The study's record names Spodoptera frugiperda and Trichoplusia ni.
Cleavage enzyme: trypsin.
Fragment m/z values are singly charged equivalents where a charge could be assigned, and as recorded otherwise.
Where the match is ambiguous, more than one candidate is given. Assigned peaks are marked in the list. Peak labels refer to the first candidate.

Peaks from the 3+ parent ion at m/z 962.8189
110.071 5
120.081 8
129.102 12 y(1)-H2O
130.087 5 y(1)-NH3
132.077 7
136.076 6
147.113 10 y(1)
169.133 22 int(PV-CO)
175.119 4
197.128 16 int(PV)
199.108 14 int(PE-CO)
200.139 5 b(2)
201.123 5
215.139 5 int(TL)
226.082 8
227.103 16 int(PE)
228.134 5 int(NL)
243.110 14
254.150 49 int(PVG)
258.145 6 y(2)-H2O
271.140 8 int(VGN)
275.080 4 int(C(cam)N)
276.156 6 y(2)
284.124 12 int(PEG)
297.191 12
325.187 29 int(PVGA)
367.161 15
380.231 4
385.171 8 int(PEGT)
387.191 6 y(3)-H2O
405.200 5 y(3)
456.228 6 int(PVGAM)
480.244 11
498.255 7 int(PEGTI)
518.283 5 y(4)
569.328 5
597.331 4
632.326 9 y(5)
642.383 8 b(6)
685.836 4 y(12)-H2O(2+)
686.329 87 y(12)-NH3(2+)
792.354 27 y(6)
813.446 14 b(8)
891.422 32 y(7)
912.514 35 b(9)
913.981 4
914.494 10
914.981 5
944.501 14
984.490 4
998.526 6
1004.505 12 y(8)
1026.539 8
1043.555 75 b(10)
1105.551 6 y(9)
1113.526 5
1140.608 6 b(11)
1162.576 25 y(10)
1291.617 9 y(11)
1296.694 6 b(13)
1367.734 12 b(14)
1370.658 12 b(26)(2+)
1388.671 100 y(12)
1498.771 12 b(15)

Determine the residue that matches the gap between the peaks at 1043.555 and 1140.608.
The gap comes to 97.053. The residue that fits is proline (P), residue mass 97.053.

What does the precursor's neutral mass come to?
Computed: 2885.435 Da. Method: (m/z − 1.00728) × 3.

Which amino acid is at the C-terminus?
Residue: lysine (K).

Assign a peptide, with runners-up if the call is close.
#1 KATLEVGNVMPVGAMPEGTIVC(cam)NLEEK	very high

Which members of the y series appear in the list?
y1, y2, y3, y4, y5, y6, y7, y8, y9, y10, y11 and y12.

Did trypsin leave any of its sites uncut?
1, C-terminal to K1.

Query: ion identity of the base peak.
mz=1388.671; ion=y(12); description=the last 12 residues (PEGTIVCNLEEK), charge 1+

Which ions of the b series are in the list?
b2, b6, b8, b9, b10, b11, b13, b14, b15 and b26.